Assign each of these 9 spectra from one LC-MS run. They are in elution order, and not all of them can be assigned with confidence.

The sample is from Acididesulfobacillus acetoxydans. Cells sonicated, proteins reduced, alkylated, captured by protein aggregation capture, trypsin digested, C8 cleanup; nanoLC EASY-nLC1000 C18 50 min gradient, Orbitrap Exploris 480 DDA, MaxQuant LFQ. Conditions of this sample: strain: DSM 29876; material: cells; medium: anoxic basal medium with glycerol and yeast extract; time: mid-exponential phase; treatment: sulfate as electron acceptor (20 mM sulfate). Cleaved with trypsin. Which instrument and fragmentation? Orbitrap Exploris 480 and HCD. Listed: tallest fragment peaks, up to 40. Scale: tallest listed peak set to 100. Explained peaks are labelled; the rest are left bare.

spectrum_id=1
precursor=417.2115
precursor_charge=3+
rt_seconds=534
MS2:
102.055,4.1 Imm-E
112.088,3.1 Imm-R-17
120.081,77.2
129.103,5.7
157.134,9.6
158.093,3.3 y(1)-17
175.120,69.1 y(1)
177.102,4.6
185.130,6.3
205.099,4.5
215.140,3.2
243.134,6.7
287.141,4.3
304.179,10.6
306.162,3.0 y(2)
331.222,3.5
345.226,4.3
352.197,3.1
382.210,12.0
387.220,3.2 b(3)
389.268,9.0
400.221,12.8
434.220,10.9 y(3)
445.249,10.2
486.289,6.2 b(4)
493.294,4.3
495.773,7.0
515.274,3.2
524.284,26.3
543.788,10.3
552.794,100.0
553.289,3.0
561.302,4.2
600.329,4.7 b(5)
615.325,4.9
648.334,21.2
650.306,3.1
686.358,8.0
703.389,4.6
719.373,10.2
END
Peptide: MRVVNSEQMR
Confidence: confident
Theoretical neutral mass: 1248.6067 Da; Error: +4.8 ppm; From protein: Bifunctional NAD(P)H-hydrate repair enzyme (nnrE, A0A8S0Y2D9); Location: 1-10; Protein's organism: Acididesulfobacillus acetoxydans

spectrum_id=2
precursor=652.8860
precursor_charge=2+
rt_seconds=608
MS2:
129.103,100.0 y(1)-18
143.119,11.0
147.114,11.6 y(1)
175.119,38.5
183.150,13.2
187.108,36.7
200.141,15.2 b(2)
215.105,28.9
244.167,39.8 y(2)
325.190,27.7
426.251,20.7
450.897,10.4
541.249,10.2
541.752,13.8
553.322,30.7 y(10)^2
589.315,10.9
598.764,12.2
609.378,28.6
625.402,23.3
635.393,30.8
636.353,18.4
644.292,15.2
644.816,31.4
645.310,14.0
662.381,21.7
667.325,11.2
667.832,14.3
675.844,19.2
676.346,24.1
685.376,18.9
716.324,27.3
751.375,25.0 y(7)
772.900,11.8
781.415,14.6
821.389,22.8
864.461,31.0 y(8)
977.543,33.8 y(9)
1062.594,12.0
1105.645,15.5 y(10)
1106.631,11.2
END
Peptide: AKKLLSEAGYPK
Confidence: confident
Theoretical neutral mass: 1303.7500 Da; Error: +5.7 ppm; From protein: Periplasmic oligopeptide-binding protein (DEACI_1014, A0A8S0WWL1); Location: 387-398; Protein's organism: Acididesulfobacillus acetoxydans

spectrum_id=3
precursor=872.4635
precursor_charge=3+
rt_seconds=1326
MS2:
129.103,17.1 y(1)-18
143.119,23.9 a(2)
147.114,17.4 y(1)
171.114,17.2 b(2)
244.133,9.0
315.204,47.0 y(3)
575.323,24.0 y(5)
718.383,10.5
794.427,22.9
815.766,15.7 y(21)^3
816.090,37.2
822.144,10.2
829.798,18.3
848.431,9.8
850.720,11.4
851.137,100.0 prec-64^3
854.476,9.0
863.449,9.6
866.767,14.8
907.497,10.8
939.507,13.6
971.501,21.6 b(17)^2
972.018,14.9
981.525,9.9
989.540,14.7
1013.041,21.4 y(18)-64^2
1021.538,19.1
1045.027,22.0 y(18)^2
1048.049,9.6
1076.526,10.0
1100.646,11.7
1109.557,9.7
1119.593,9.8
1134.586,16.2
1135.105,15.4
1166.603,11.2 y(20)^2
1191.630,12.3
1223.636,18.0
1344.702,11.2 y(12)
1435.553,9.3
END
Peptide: AVLDKM[Oxidation]EAQLRPVETPM[Oxidation]VPYPAK
Confidence: probable
Theoretical neutral mass: 2614.3499 Da; Error: +7.2 ppm; From protein: Uncharacterized protein (DEACI_1604, A0A8S0WXG5); Location: 2-24; Protein's organism: Acididesulfobacillus acetoxydans

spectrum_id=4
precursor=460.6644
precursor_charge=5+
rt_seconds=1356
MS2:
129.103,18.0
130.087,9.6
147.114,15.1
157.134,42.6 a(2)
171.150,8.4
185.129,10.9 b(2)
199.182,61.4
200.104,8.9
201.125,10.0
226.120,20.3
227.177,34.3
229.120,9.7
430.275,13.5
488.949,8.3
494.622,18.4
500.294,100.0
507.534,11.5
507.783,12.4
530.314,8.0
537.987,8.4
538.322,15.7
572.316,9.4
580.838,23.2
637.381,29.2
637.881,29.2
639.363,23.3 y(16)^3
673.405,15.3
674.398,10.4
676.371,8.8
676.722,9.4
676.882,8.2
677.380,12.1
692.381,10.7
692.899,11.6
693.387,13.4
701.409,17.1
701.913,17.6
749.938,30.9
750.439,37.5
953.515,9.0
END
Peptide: AIAQAIEQKDKPYLQDLAKR
Confidence: possible

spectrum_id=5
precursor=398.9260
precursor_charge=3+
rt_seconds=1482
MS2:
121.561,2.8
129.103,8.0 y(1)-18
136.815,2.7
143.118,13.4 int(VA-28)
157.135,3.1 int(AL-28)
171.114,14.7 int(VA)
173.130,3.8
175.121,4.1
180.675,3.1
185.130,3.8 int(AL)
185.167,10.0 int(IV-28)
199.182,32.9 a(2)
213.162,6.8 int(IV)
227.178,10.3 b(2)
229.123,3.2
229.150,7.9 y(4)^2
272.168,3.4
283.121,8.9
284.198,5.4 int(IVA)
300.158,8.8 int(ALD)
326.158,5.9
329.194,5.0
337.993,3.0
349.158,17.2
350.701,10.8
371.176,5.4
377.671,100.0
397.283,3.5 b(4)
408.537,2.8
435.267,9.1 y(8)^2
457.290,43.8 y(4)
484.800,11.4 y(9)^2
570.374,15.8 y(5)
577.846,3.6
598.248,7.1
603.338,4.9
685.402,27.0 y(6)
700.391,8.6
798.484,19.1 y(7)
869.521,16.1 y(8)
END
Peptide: IIVALDLPGRK
Confidence: confident
Theoretical neutral mass: 1193.7496 Da; Error: +5.5 ppm; From protein: Orotidine 5'-phosphate decarboxylase (pyrF, A0A8S0VYB1); Location: 12-22; Protein's organism: Acididesulfobacillus acetoxydans

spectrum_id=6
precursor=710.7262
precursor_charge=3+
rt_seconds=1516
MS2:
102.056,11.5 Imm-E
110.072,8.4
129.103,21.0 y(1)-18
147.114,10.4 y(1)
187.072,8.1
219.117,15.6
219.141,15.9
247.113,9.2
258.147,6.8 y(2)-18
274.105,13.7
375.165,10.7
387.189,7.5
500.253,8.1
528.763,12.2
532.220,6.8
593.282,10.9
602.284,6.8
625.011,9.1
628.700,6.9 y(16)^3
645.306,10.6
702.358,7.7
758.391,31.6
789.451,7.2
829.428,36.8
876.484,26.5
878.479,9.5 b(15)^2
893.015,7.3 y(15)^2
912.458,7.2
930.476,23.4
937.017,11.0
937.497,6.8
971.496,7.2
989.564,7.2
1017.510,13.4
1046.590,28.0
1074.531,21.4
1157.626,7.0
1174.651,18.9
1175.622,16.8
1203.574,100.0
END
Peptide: MDVAKEKELREAELLVEK
Confidence: possible
Likely also present: MREDLLATSGELS (2+), giving 532.220: b(4), 593.282: y(6), 645.306: b(5), 758.391: b(6), 829.428: b(7), 930.476: b(8), 1017.510: b(9), 1074.531: b(10), 1203.574: b(11)

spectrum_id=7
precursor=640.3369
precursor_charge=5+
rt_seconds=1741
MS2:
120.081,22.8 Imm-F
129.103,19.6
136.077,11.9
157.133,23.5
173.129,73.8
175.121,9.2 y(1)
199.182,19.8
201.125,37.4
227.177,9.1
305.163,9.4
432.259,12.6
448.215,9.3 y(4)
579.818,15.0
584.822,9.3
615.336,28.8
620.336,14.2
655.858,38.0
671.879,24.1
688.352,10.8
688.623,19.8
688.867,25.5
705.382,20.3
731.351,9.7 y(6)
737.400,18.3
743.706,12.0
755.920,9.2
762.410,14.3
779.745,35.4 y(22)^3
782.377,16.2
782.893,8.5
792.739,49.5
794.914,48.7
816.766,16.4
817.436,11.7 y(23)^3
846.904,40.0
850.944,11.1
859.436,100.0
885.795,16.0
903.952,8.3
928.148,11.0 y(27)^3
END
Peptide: NTTVGAGFLPAHLRPIAGSLHANGNPWSGER
Confidence: possible

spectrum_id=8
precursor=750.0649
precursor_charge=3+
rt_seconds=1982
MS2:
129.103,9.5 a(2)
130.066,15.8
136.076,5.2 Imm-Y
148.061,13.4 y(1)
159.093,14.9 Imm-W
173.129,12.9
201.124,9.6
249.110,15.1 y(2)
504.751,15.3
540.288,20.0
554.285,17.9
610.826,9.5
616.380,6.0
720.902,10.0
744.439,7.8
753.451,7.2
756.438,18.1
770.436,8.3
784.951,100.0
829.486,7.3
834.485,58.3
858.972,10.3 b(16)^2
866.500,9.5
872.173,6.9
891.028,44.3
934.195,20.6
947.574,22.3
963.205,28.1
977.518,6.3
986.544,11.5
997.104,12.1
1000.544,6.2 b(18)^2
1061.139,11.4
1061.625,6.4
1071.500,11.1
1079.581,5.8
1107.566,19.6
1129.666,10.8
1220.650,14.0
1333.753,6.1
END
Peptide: VGNTLLKESIGDVRYAPWTE
Confidence: possible
Likely also present: LSWQDIHQVILVGGSTRVPAVQEAIRK (4+), giving 201.124: b(2), 616.380: y(5), 744.439: y(6), 1107.566: b(9), 1220.650: b(10)

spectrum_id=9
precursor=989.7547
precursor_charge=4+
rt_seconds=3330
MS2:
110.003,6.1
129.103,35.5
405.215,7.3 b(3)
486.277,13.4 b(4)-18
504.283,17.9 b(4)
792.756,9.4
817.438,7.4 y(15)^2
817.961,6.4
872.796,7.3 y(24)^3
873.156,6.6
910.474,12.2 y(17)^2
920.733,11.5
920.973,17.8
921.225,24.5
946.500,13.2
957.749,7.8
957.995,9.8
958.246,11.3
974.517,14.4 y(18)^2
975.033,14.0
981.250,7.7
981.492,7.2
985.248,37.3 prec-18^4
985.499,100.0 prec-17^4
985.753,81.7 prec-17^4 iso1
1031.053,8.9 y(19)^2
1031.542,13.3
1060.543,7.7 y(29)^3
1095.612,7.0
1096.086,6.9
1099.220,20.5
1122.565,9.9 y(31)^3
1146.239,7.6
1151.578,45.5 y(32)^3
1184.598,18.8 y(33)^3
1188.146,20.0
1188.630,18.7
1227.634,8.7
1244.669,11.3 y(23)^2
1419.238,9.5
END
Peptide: EFKVSADDVEGYQLGQEIKADVFQSGDRIDVVGVSR
Confidence: probable
Theoretical neutral mass: 3954.9599 Da; Error: +7.5 ppm; From protein: Large ribosomal subunit protein uL3 (rplC, A0A8S0WWA4); Location: 82-117; Protein's organism: Acididesulfobacillus acetoxydans